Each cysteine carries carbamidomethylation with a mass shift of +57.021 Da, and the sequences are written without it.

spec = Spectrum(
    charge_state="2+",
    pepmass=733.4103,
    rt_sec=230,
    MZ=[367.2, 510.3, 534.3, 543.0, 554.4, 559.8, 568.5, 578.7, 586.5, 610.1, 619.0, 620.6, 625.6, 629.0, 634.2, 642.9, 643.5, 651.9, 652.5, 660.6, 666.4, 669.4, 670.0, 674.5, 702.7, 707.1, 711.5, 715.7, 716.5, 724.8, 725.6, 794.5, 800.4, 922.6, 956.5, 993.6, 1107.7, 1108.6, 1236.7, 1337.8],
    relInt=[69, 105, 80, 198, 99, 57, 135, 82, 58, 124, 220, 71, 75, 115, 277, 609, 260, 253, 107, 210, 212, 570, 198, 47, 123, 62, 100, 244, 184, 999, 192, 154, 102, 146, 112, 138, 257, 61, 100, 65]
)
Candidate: KTENAQKRKSLY (very strong)
Precursor error: +0.8 ppm
Cleavages seen: 11 of 11
Organism: Homo sapiens
Annotated peaks: 510.3 = y4; 543.0 = b9++; 554.4 = y9++; 586.5 = b10++; 610.1 = y10-H2O++; 619.0 = y10++; 642.9 = b11++; 660.6 = y11-H2O++; 666.4 = y5; 669.4 = y11++; 724.8 = parent-H2O++; 794.5 = y6; 800.4 = b7; 922.6 = y7; 956.5 = b8; 993.6 = y8; 1107.7 = y9; 1108.6 = y9 isotope; 1236.7 = y10; 1337.8 = y11

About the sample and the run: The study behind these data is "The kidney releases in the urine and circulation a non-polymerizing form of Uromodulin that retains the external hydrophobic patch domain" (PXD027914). The analysed material came from Homo sapiens. Immunoprecipitation with anti-THP+EHP antibody; urea denaturation, TCEP reduction, chloroacetamide alkylation, PNGase F deglycosylation, trypsin/LysC or chymotrypsin digestion, C18 cleanup; Orbitrap Fusion Lumos (CID or EThcD) or Exploris 480 with FAIMS. The digest was prepared with chymotrypsin. Ions fragmented via CID. Fragments were measured at unit resolution, so match them within 0.5 m/z.